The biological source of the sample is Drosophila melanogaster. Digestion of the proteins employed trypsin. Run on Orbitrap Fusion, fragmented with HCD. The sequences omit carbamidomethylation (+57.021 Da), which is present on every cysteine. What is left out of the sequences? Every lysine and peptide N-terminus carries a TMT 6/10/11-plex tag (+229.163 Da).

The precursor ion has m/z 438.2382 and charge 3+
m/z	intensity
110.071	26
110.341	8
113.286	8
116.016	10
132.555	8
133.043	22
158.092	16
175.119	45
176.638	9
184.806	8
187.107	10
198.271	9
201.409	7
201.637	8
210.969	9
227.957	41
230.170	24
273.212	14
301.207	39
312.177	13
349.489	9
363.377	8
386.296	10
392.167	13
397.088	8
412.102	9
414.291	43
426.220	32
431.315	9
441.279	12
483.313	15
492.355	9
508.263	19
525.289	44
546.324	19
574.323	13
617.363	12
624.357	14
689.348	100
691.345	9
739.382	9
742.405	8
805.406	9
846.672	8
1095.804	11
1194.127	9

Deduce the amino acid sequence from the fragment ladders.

Converting the precursor at m/z 438.2382 (3+) to neutral mass gives 1311.693 Da.

y ladder from the C-terminus, baseline water + proton = 19.018:
y1 175.119: +156.101 = R
y2 312.177: +137.058 = H
y3 426.220: +114.043 = N
y4 525.289: +99.069 = V
y5 624.357: +99.068 = V
y6 739.382: +115.025 = D
Taking the last y ion from MH+ leaves 573.32 = an open gap

b series from the N-terminal end, starting value H+ (1.007):
b1 301.207: +300.200 = A with the terminal +229.16
b2 414.291: +113.084 = L/I
b3 574.323: +160.032 = C(+57.02)
b4 689.348: +115.025 = D

Calculated mass 1311.692 Da; matched peptide ALCDVVNHR. The mass differences alone cannot distinguish L from I.

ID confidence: 99%
Fragment matches:
  110.07 immonium H
  133.04 immonium C(cam)
  158.09 y1-NH3
  175.12 y1
  230.17 whole tag
  273.21 a1
  301.21 b1
  312.18 y2
  386.30 a2
  414.29 b2
  426.22 y3
  508.26 y4-NH3
  525.29 y4
  546.32 a3
  574.32 b3
  624.36 y5
  689.35 b4
  739.38 y6